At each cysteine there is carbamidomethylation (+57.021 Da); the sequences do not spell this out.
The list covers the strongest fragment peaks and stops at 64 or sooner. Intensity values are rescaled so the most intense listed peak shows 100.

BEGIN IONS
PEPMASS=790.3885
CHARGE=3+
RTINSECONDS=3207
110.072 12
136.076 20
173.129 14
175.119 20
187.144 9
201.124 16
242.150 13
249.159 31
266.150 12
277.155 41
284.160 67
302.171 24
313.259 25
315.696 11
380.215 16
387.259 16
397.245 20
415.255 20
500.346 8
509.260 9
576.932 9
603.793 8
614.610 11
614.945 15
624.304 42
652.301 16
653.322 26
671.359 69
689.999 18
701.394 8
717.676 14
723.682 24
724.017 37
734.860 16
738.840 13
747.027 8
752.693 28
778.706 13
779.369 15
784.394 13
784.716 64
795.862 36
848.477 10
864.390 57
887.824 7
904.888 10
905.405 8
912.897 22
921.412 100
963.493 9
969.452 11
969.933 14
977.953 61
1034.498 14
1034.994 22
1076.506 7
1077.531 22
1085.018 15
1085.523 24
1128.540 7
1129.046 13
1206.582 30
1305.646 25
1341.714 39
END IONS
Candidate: LSTLLNHNNDTEEEERLWR
Reliability: 0.99
Modified residues: none; Formula: C100H157N31O36; Calculated mass: 2368.1408 Da; Share of listed intensity explained: 62%; From protein: Nipped-B-like protein (NIPBL, Q6KC79); Species: Homo sapiens; Precursor neutral mass: 2368.144 Da
Peak labels:
921.412 y14++
284.160 b3-H2O
784.716 p-NH3+++
977.953 y15++
864.390 y13++
624.304 y9++
724.017 y17+++ 13C
795.862 y12++
1206.582 b11-NH3
752.693 y18+++
1085.523 y17++ 13C
302.171 b3
723.682 y17+++
1034.994 y16++ 13C
912.897 y14-NH3++
175.119 y1
397.245 b4-H2O
415.255 b4
689.999 y16+++
380.215 y5++
387.259 a4
201.124 b2
1085.018 y17++
1034.498 y16++
173.129 a2
738.840 y11++
1129.046 y18++ 13C
110.072 imm. H
315.696 y4++
509.260 y7++
603.793 b11-NH3++
1128.540 y18++
1076.506 y17-NH3++

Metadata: In terms of species, the sample is from Homo sapiens. Conditions of this sample: extract: whole proteome; method: triplex SILAC (light/medium/heavy), basic reversed-phase fractionation, Q Exactive; silac mix: light DMSO, medium lenalidomide 1 uM, heavy lenalidomide 10 uM; fraction: 05. The digest was prepared with trypsin. MS2 fragmentation method: HCD.